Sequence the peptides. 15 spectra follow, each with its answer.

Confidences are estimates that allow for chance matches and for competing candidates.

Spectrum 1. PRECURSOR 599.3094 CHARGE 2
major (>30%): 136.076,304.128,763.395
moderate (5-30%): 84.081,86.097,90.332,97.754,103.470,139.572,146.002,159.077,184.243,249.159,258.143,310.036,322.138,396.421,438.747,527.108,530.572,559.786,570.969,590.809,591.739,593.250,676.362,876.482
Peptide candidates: {"GTYLSTNKGEK": 0.90}
Molecular formula: C51H84N14O19 | Stretches of unproven order: G1-T2, T6-K11
Annotation:
imm K-NH3 84.08
imm L/I 86.10
imm Y 136.08
b2 159.08
y2-H2O 258.14
b3-H2O 304.13
b3 322.14
y8(2+) 438.75
y6 676.36
y7 763.40
y8 876.48

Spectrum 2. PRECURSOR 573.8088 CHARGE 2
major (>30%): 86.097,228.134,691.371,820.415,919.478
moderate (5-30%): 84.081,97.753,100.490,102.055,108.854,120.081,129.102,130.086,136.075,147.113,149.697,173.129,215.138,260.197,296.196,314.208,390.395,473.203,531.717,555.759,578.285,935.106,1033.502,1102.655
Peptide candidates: {"INVELTSSQR": 0.90}
Molecular formula: C47H83N15O18 | Stretches of unproven order: I1-N2, T6-R10
Annotation:
imm L/I 86.10
imm E 102.06
internal LT 215.14
b2 228.13
y5 578.29
y6 691.37
y7 820.42
y8 919.48

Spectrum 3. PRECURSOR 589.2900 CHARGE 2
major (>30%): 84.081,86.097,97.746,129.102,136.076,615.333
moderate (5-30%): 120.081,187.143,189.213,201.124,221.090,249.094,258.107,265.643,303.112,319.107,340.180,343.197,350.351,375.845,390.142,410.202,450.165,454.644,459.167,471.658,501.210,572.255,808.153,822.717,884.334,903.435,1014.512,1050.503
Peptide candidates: {"YGNDIPLEEK": 0.90}
Molecular formula: C52H80N12O19 | Stretches of unproven order: N3-D4, P6-K10
Annotation:
imm K-NH3 84.08
imm L/I 86.10
y1-H2O 129.10
imm Y 136.08
b2 221.09
b4 450.17
y5 615.33
y9 1014.51

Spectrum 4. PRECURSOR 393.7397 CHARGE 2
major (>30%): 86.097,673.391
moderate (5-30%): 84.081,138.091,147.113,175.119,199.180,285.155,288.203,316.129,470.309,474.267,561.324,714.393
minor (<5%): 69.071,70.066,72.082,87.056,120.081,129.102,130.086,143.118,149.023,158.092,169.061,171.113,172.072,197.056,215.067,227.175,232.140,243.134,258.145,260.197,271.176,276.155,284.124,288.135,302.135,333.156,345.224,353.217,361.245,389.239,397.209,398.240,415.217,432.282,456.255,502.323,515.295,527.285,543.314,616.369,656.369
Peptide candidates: {"IGNLLEK": 0.99}
Molecular formula: C35H63N9O11 | Stretches of unproven order: none
Annotation:
imm K-NH3 84.08
imm L/I 86.10
imm N 87.06
y1-H2O 129.10
y1-NH3 130.09
a2 143.12
y1 147.11
b2 171.11
internal GN 172.07
internal LL-CO 199.18
internal LL 227.18
internal LE 243.13
y2-H2O 258.15
y2 276.16
b3 285.16
y3 389.24
b4 398.24
y4 502.32
y5 616.37
y6 673.39

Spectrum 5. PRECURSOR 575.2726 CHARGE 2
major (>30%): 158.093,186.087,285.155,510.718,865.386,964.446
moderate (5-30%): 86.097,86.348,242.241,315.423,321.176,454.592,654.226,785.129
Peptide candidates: {"NAVENATESSK": 0.90}
Molecular formula: C45H76N14O21 | Stretches of unproven order: N1-A2, E4-E8, S9-K11
Annotation:
a2 158.09
b2 186.09
b3 285.16
y3 321.18
y8 865.39
y9 964.45

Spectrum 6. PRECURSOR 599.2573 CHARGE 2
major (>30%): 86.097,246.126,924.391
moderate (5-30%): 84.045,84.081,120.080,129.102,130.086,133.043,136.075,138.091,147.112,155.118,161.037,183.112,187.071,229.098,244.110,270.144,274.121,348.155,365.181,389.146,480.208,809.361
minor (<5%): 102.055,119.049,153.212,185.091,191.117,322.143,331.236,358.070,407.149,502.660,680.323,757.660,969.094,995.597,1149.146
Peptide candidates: {"DSWIDESMSK": 0.90}
Molecular formula: C50H76N12O20S | Stretches of unproven order: D1-W3, I4-S7, M8-S9
Annotation:
imm E-H2O 84.05
imm K-NH3 84.08
imm L/I 86.10
imm E 102.06
y1-H2O 129.10
y1-NH3 130.09
y1 147.11
y3-NH3 348.16
y3 365.18
b3 389.15
y7 809.36

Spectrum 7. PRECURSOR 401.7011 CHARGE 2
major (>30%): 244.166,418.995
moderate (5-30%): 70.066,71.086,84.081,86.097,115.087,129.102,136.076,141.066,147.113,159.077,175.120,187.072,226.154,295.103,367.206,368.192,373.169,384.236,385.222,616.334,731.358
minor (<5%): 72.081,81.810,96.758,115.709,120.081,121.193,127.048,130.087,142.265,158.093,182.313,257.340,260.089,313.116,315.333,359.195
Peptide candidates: {"ADGSIDPK": 0.98}
Molecular formula: C33H55N9O14 | Stretches of unproven order: G3-I5
Annotation:
imm P 70.07
imm K-NH3 84.08
imm L/I 86.10
y1-H2O 129.10
y1-NH3 130.09
y1 147.11
a2 159.08
b2 187.07
y2-H2O 226.15
y2 244.17
internal DGS 260.09
b4-H2O 313.12
y3 359.20
internal DGSI 373.17
y6 616.33
y7 731.36

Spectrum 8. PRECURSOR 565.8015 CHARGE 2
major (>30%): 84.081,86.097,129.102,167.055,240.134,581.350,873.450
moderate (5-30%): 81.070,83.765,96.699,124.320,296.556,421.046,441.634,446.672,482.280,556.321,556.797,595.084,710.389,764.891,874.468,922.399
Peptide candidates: {"EKYEVHVAR": 0.99}
Molecular formula: C50H79N15O15 | Stretches of unproven order: E1-K2, H6-R9
Annotation:
imm K-NH3 84.08
b2-H2O 240.13
y4 482.28
precursor-H2O(2+) 556.80
y5 581.35
y6 710.39
y7 873.45

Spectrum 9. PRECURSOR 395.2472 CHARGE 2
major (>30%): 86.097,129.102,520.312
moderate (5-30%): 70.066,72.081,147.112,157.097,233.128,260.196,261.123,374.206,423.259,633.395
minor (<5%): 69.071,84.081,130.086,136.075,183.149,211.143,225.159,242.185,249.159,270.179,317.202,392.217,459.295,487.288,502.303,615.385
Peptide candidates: {"GVIPYLK": 0.99}
Molecular formula: C39H64N8O9 | Stretches of unproven order: G1-V2
Annotation:
imm P 70.07
imm V 72.08
imm K-NH3 84.08
imm L/I 86.10
a2 129.10
y1-NH3 130.09
imm Y 136.08
y1 147.11
b2 157.10
internal IP-CO 183.15
internal IP 211.14
internal PY-CO 233.13
a3 242.19
y2 260.20
internal PY 261.12
b3 270.18
y5(2+) 317.20
internal IPY 374.21
y3 423.26
internal IPYL 487.29
y4-H2O 502.30
y4 520.31
y5 633.40

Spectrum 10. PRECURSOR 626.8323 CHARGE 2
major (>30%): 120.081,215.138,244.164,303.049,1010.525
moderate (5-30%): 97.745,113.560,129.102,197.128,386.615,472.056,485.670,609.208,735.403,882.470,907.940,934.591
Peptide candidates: {"EIAGFLNTYPK": 0.90}
Molecular formula: C59H89N13O17 | Stretches of unproven order: E1-I2, A3-G4, L6-Y9, P10-K11
Annotation:
imm F 120.08
y1-H2O 129.10
a2 215.14
y2 244.16
y6 735.40
y7 882.47
y9 1010.53

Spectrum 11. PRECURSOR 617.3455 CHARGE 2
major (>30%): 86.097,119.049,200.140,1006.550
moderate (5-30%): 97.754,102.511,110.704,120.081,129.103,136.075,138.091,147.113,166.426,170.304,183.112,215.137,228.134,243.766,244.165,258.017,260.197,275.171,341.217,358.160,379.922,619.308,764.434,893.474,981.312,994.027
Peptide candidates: {"NIIEYNVIQK": 0.99}
Molecular formula: C56H92N14O17 | Stretches of unproven order: N1-I2, Y5-I8
Annotation:
imm L/I 86.10
y1-H2O 129.10
imm Y 136.08
y1 147.11
a2 200.14
b2 228.13
y2 275.17
b3 341.22
y6 764.43
y7 893.47
y8 1006.55

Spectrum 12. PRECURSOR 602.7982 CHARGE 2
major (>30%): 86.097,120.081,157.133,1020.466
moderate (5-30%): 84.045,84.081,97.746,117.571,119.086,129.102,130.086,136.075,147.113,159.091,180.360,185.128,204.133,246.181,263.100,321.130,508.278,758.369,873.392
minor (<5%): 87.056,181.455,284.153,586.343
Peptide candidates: {"AIFDSYFDVK": 0.99}
Molecular formula: C58H81N11O17 | Stretches of unproven order: A1-I2, S5-Y6, F7-D8
Annotation:
imm K-NH3 84.08
imm L/I 86.10
imm F 120.08
y1-H2O 129.10
y1-NH3 130.09
imm Y 136.08
y1 147.11
a2 157.13
b2 185.13
y2 246.18
internal FD 263.10
y4 508.28
y6 758.37
y7 873.39
y8 1020.47

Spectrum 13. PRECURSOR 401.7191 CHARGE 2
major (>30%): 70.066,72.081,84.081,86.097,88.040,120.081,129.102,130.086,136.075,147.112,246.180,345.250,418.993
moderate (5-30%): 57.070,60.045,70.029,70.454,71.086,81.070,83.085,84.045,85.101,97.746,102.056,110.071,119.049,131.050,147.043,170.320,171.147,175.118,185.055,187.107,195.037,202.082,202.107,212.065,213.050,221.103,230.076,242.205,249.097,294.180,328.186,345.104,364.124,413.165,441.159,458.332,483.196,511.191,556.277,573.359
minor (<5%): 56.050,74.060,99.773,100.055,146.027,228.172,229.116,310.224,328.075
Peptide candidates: {"DNDLVVK": 0.99}
Molecular formula: C34H59N9O13 | Stretches of unproven order: D1-N2
Annotation:
imm V 72.08
imm K-NH3 84.08
imm L/I 86.10
a1 88.04
y1-H2O 129.10
y1-NH3 130.09
y1 147.11
a2 202.08
b2-H2O 212.07
b2-NH3 213.05
y2-H2O 228.17
internal DL 229.12
b2 230.08
y2 246.18
b3-NH3 328.08
internal DLV 328.19
b3 345.10
y3 345.25
b4-NH3 441.16
y4 458.33
y5 573.36

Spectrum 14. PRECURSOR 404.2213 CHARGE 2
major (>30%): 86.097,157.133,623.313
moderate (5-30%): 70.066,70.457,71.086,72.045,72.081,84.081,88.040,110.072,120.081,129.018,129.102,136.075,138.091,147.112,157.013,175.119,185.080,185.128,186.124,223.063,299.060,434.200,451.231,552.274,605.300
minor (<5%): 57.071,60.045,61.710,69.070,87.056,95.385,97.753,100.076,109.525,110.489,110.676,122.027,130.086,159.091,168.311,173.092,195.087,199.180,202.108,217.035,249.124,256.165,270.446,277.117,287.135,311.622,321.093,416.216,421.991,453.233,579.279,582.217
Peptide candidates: {"AIATFER": 0.90}
Molecular formula: C36H58N10O11 | Stretches of unproven order: A1-I2, F5-E6
Annotation:
imm L/I 86.10
imm F 120.08
a2 157.13
internal AT 173.09
y1 175.12
b2 185.13
internal TF 249.12
b3 256.17
internal FE 277.12
y2-NH3 287.14
y3-NH3 434.20
y3 451.23
y4 552.27
y5-H2O 605.30
y5 623.31

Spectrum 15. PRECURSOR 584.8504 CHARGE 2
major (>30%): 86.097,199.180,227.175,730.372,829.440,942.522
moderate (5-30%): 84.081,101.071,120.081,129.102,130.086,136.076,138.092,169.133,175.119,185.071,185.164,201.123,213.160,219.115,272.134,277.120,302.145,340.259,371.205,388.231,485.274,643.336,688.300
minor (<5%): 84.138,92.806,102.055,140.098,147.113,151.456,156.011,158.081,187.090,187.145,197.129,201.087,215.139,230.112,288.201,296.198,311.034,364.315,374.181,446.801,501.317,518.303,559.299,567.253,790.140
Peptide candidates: {"IIIVSGTGPSPK": 0.99}
Molecular formula: C53H93N13O16 | Stretches of unproven order: G6-T7, G8-P11
Annotation:
imm K-NH3 84.08
imm L/I 86.10
y1-H2O 129.10
y1-NH3 130.09
y1 147.11
internal IV-CO 185.16
a2 199.18
internal IV 213.16
b2 227.18
b3 340.26
y5 485.27
y7 643.34
y8 730.37
y9 829.44
y10 942.52

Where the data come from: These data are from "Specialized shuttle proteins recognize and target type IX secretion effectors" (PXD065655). Source species: Flavobacterium johnsoniae. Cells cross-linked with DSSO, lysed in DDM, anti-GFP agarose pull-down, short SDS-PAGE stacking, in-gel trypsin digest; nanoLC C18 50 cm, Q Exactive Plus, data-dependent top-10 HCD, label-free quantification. Enzymatic digestion was performed using trypsin. Measured on Q Exactive Plus. Fragments with a clear isotope pattern were recalculated as singly charged ions.